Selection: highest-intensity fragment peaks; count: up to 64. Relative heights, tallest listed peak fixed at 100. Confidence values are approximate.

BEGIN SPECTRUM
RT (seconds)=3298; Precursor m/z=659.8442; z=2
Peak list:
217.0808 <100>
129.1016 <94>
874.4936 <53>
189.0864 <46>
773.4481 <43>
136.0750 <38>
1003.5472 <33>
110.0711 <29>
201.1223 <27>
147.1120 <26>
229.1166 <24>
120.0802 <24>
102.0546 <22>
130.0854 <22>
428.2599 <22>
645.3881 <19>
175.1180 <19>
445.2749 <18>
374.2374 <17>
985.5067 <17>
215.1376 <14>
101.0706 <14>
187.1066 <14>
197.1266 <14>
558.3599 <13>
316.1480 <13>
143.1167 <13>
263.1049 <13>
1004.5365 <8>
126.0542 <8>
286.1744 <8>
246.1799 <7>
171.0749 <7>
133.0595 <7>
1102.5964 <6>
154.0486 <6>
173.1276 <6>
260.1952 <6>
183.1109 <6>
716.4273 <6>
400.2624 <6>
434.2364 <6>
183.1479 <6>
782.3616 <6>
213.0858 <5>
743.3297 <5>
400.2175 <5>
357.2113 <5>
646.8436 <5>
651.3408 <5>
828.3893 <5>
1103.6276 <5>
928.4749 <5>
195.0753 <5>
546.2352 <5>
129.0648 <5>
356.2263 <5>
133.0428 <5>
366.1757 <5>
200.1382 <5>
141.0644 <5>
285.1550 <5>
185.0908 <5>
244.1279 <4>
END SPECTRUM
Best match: SEVETGASLAQVK (99%)
Modified residues: none
Elemental formula: C55H95N15O22
Share of listed intensity explained: 61%
Cleavages seen: 11 of 12
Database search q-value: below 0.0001
Source protein: COL6A (MEDL_61672, A0A8S3UXN4)
Residues: 323-335
Precursor neutral mass: 1317.674 Da
Marked peaks:
| m/z | ion |
|---|---|
| 101.0706 | imm. Q |
| 102.0546 | imm. E |
| 129.0648 | internal-GA |
| 129.1016 | y1-H2O+ |
| 130.0854 | y1-NH3+ |
| 147.1120 | y1+ |
| 173.1276 | internal-SL-CO |
| 183.1109 | internal-SL-H2O |
| 189.0864 | a2+ |
| 201.1223 | internal-SL |
| 217.0808 | b2+ |
| 229.1166 | internal-EV |
| 246.1799 | y2+ |
| 316.1480 | b3+ |
| 356.2263 | y3-H2O+ |
| 357.2113 | y3-NH3+ |
| 374.2374 | y3+ |
| 400.2175 | internal-SLAQ |
| 445.2749 | y4+ |
| 546.2352 | b5+ |
| 558.3599 | y5+ |
| 645.3881 | y6+ |
| 716.4273 | y7+ |
| 773.4481 | y8+ |
| 874.4936 | y9+ |
| 1102.5964 | y11+ |

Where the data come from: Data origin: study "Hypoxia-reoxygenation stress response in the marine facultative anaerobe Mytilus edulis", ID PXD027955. organism=Mytilus edulis. Sample conditions: material: digestive gland mitochondria; extract: phosphoprotein enrichment; treatment: hypoxia-reoxygenation (10 min anoxia, 15 min reoxygenation). Proteins were digested with trypsin. The instrument was Q Exactive.